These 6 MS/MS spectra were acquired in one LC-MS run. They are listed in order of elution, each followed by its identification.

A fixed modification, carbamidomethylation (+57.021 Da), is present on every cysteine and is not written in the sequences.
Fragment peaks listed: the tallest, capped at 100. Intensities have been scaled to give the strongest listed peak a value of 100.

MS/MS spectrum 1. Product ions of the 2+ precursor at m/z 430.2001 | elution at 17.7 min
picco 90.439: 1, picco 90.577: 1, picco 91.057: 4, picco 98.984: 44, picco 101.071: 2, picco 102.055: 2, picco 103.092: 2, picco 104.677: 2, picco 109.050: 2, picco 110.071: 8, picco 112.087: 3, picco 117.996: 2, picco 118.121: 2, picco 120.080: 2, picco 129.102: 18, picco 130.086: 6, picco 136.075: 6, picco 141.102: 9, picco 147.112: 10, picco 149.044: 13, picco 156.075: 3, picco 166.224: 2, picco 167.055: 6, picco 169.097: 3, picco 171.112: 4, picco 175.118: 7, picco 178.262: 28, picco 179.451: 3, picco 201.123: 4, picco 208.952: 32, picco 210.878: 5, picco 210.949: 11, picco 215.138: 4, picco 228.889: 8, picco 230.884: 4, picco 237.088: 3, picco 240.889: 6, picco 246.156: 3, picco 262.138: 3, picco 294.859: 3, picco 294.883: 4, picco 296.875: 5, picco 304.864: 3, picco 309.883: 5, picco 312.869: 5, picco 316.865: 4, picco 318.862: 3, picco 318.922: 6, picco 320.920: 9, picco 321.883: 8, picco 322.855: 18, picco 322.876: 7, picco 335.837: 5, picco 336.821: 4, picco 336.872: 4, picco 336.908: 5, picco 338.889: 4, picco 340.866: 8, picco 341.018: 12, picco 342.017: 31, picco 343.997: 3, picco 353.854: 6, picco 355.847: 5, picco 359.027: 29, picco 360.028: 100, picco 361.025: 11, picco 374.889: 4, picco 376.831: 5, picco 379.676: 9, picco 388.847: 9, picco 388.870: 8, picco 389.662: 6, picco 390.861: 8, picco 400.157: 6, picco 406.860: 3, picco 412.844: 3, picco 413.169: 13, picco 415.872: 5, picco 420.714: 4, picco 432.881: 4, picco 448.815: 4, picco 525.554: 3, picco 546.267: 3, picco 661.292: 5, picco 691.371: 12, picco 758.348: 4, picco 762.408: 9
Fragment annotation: {"Imm-H": 110.071, "Imm-F": 120.080, "y1-H2O": 129.102, "y1-NH3": 130.086, "y1": 147.112, "a2": 171.112, "y2": 262.138, "y6 2+": 379.676, "y4": 546.267, "y5": 661.292, "y6": 758.348}
Candidate: TPDFHDK
Confidence: fairly confident, 90%
Calculated mass: 858.3872 Da
Precursor error: -1.8 ppm
Matched intensity: 10%
Bonds covered: 5 of 6

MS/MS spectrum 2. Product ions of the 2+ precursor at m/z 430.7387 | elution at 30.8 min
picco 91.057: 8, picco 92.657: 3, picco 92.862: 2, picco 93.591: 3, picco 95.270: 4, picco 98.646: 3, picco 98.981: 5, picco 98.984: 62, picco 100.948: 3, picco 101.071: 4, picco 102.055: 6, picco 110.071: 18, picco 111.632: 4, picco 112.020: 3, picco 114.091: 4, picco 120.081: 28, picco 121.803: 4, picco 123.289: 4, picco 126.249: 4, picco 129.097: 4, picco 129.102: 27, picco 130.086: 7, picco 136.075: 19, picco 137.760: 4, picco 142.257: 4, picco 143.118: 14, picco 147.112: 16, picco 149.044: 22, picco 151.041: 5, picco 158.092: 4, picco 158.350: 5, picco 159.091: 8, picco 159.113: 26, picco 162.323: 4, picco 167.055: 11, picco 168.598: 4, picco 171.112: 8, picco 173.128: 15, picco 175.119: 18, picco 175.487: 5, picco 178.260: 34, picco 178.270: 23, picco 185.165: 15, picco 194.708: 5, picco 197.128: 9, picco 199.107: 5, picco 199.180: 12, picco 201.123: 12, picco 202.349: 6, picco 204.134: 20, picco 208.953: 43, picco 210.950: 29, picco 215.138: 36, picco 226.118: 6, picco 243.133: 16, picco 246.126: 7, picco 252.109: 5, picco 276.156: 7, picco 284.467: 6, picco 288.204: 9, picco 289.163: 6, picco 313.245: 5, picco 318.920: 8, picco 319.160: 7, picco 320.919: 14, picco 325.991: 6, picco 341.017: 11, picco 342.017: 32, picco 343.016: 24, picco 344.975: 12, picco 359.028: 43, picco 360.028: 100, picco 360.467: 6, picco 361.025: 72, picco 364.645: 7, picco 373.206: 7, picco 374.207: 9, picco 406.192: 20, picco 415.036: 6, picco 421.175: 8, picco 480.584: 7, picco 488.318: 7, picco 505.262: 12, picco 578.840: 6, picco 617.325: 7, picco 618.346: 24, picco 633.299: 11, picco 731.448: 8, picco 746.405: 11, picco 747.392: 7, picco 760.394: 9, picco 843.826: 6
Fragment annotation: {"Imm-E": 102.055, "y1-H2O": 129.102, "y1-NH3": 130.086, "y1": 147.112, "y2": 204.134, "a2": 215.138, "b2": 243.133, "y3": 319.160, "y4": 406.192, "y5": 505.262, "y6": 618.346, "y7": 747.392}
Candidate: LEIVSDGK
Confidence: fairly confident, 90%
Calculated mass: 859.4651 Da
Precursor error: -2.6 ppm
Matched intensity: 16%
Bonds covered: 7 of 7

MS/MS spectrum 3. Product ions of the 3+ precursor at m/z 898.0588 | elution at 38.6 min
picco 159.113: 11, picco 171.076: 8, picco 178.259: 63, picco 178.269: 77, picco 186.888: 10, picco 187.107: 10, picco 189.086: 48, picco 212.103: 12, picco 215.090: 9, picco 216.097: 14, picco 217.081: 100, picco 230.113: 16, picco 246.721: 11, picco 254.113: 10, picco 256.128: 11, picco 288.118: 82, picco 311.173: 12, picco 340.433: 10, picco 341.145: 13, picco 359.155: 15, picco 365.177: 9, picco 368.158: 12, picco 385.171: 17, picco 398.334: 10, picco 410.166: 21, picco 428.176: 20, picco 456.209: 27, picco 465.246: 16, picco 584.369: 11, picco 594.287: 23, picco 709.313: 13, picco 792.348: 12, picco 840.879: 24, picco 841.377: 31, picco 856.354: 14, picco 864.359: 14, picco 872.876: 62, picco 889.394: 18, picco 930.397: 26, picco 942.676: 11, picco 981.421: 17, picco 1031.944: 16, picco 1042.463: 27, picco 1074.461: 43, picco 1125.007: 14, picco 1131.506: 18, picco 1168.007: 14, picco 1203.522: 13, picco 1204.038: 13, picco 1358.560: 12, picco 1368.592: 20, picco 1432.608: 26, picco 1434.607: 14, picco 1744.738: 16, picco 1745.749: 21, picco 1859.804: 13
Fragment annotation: {"int(SV-CO)": 159.113, "int(SV)": 187.107, "a2": 189.086, "int(NP)": 212.103, "int(TN)": 216.097, "b2": 217.081, "int(AAS)": 230.113, "b3": 288.118, "b4-H2O": 341.145, "b4": 359.155, "b5-H2O": 428.176, "y4": 465.246, "y5": 594.287, "y6": 709.313, "y7-CH4SO": 792.348, "y15-CH4SO 2+": 840.879, "y15-CH4SO 2+ isotope": 841.377, "y7": 856.354, "y15-NH3 2+": 864.359, "y15 2+": 872.876, "y19-CH4SO 2+": 1042.463, "y19 2+": 1074.461, "y9": 1131.506, "y11-NH3": 1358.560, "y12": 1432.608, "y15": 1744.738, "y15 isotope": 1745.749}
Candidate: SEAASVSTTNPSQGEDFKM(ox)DEGNFK
Confidence: fairly confident, 90%
Calculated mass: 2691.1606 Da
Precursor error: -2.2 ppm
Matched intensity: 58%
Bonds covered: 11 of 24

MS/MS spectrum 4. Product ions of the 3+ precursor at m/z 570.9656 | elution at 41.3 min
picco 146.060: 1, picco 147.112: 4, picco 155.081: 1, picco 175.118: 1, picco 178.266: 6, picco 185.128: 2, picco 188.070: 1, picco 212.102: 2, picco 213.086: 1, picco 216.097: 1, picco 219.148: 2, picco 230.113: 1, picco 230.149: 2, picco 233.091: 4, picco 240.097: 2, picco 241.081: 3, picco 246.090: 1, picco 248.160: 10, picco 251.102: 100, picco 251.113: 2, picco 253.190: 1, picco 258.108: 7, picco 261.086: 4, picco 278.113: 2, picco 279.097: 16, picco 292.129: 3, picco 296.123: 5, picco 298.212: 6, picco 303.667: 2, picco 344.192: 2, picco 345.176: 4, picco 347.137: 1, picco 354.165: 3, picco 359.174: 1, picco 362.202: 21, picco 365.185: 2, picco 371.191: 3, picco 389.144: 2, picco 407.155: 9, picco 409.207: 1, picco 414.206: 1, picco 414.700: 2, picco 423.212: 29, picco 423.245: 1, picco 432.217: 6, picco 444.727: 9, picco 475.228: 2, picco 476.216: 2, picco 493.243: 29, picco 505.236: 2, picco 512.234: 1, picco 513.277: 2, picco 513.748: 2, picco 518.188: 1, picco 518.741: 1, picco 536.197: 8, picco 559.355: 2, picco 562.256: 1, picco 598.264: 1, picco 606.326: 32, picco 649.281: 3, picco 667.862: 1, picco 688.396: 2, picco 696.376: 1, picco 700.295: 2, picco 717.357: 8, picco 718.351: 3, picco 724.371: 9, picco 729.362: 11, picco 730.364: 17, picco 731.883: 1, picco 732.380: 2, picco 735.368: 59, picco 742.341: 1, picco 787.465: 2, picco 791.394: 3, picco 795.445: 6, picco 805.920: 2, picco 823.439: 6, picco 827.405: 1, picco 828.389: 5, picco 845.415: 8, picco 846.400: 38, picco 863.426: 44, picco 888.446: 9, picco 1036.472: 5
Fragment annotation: {"y1": 147.112, "y6-NH3 2+": 359.174, "b4": 414.206, "y8 2+": 444.727, "b5": 513.277, "a8": 696.376, "b8": 724.371, "y7": 791.394, "a9": 795.445, "b9": 823.439, "y8": 888.446}
Candidate: RAEGVGPGVPGEVEMVK
Confidence: fairly confident, 90%
Calculated mass: 1709.8771 Da
Precursor error: -1.2 ppm
Matched intensity: 8%
Bonds covered: 6 of 16

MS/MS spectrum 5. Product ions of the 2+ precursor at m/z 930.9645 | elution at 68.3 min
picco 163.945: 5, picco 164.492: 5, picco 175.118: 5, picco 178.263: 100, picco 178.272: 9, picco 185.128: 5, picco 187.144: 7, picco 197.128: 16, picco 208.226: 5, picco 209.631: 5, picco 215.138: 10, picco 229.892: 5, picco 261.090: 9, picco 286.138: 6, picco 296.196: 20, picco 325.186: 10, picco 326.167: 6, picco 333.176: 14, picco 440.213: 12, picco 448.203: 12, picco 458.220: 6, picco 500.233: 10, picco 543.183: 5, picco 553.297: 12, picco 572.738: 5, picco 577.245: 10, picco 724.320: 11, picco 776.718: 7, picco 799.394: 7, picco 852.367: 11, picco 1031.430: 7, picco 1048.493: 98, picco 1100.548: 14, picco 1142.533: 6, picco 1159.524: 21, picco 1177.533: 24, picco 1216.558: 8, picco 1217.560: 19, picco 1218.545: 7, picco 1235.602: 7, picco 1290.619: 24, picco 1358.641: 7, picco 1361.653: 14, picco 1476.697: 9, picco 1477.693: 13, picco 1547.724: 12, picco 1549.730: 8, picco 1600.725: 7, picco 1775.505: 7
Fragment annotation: {"int(AL)": 185.128, "a2": 187.144, "b2-H2O": 197.128, "b2": 215.138, "int(VAD)": 286.138, "b3-H2O": 296.196, "int(PVQ)": 325.186, "y3": 333.176, "y4": 448.203, "b6-H2O": 553.297, "y5": 577.245, "y6": 724.320, "y7": 852.367, "y9": 1048.493, "y10-H2O": 1159.524, "y10": 1177.533, "y11": 1290.619, "y12": 1361.653, "y14": 1547.724}
Candidate: LTVADALEPVQFEDGEK
Confidence: confident, 99%
Calculated mass: 1859.9153 Da
Precursor error: -0.4 ppm
Matched intensity: 51%
Bonds covered: 11 of 16

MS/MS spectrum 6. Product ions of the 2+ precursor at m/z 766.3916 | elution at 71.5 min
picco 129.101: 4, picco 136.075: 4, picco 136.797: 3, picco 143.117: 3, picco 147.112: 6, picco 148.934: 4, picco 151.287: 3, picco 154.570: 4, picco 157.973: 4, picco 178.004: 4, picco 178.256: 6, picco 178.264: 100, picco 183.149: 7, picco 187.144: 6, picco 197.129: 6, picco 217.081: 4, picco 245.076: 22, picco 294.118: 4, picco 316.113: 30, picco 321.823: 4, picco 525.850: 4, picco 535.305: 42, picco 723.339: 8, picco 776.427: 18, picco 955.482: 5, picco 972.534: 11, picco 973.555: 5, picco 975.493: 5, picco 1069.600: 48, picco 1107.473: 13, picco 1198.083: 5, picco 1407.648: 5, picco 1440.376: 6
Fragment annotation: {"y1-H2O": 129.101, "y1": 147.112, "int(PV)": 197.129, "a2": 217.081, "b2": 245.076, "b3": 316.113, "y10 2+": 535.305, "y7": 776.427, "y10": 1069.600}
Candidate: DEAFPPVPQSLGFK
Confidence: fairly confident, 90%
Calculated mass: 1530.7718 Da
Precursor error: -2.1 ppm
Matched intensity: 45%
Bonds covered: 5 of 13

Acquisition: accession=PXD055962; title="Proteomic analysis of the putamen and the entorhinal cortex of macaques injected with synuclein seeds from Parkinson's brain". Putamen and entorhinal cortex patches lysed in RIPA; 5 µg protein short SDS-PAGE, in-gel trypsin digestion, peptide extraction; label-free LC-MS/MS on Orbitrap Fusion Lumos. Peptides were generated by digestion with trypsin. Spectra from Orbitrap Fusion Lumos, fragmentation method HCD.